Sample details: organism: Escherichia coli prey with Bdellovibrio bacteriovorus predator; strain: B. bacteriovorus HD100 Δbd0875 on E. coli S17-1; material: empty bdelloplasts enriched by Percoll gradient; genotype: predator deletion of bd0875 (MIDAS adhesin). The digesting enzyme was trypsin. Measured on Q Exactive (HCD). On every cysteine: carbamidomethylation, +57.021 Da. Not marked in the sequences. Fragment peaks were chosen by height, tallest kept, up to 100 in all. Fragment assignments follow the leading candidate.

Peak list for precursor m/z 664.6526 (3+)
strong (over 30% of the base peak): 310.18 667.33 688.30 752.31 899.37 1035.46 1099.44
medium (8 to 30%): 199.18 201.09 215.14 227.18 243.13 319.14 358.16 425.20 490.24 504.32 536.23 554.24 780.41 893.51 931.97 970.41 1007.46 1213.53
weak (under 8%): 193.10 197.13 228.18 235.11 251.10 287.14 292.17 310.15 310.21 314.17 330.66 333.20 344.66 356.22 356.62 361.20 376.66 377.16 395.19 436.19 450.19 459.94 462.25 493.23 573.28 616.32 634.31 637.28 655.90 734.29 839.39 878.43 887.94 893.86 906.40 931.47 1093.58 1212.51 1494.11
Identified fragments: y2 at 310.18, y3 at 425.20, y4 at 554.24, y5 at 667.33, y6 at 780.41, y7 at 893.51, y9 at 1093.58, b3 at 361.20, b4 at 490.24, b5 at 637.28, b5++ at 319.14, b6 at 752.31, b6++ at 376.66, b7 at 899.37, b7++ at 450.19, b8 at 970.41, b9 at 1099.44, y2-H2O at 292.17, y4-H2O at 536.23, b6-CH4SO at 688.30, b6-H2O at 734.29, b9-CH4SO at 1035.46, a3 at 333.20, a4 at 462.25, int. LL-CO at 199.18, int. AE at 201.09, int. EL-CO at 215.14, int. LL at 227.18, int. EL at 243.13, int. AEL at 314.17, int. ELL at 356.22, int. LED at 358.16
Suggested sequence: RGFEM[Oxidation]DFAELLLEDYK (0.99)
Modified residues: oxidation on M5; Elemental formula: C90H134N20O29S; Calculated mass: 1990.9346 Da; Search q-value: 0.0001; Neutral mass: 1990.936 Da